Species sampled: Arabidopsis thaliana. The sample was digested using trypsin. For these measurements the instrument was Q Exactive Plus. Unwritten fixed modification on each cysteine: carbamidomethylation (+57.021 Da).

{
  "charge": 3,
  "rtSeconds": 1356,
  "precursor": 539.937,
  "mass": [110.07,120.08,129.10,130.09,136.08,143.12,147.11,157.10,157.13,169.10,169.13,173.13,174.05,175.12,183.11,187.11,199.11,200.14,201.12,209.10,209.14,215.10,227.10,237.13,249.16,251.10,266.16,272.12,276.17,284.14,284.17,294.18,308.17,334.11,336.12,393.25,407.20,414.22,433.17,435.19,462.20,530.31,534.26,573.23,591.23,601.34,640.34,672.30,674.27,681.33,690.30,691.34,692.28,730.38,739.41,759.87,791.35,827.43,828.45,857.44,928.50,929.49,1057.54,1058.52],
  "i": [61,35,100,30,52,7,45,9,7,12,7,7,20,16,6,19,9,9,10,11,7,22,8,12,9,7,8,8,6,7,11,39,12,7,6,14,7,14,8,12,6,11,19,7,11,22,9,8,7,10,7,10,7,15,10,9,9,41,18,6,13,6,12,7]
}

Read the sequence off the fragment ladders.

The neutral mass calculated from the precursor m/z 539.937 and charge 3+ is 1616.789 Da.

y ladder (C-terminus first), start = water + proton (19.018):
y1 147.11: +128.09 = K
y2 294.18: +147.07 = F
y3 393.25: +99.07 = V
y4 530.31: +137.06 = H
y5 601.34: +71.03 = A
y6 730.38: +129.04 = E
y7 827.43: +97.05 = P
From the last y ion to the whole peptide (MH+): 790.37 = a gap of unknown composition

From the N-terminus, the b series, with one proton (1.007) as its origin:
b2 215.10: +214.09 = a gap that fits D + V (order open)
b(n) 433.17: +218.07 = a gap that fits A + M(+15.99), or M + S (order open)
b(n) 690.30: +257.13 = a gap that fits A + W, or E + K, or R + T (order open)
b(n) 791.35: +101.05 = T

Putting the steps together: <gap 214.09><gap 218.07><gap 257.13>TPEAHVFK. This is not a full sequence.

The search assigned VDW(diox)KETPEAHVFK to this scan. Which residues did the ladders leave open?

214.09 Da is VD, whose residues add up to 214.095.
218.07 Da is W(diox), whose residues add up to 218.069.
257.13 Da is KE, whose residues add up to 257.138.
Peptide mass: 1616.783 Da (calculated).

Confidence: fairly confident
Peak identities: 129.10: y1-H2O, 110.07: Imm-H, 147.11: y1, 827.43: y7, 294.18: y2, 120.08: Imm-F, 130.09: y1-NH3, 601.34: y5, 215.10: b2, 187.11: a2, 534.26: precursor-NH3³⁺, 730.38: y6, 414.22: y7²⁺, 393.25: y3, 928.50: y8, 1057.54: y9, 237.13: HV internal, 308.17: AHV internal, 530.31: y4, 681.33: PEAHVF internal, 791.35: b6, 759.87: y12²⁺, 199.11: TP internal, 227.10: PE internal, 272.12: b4-H2O²⁺, 672.30: b5-H2O, 433.17: b3, 690.30: b5, 209.14: HV-CO internal, 462.20: DW(diox)K internal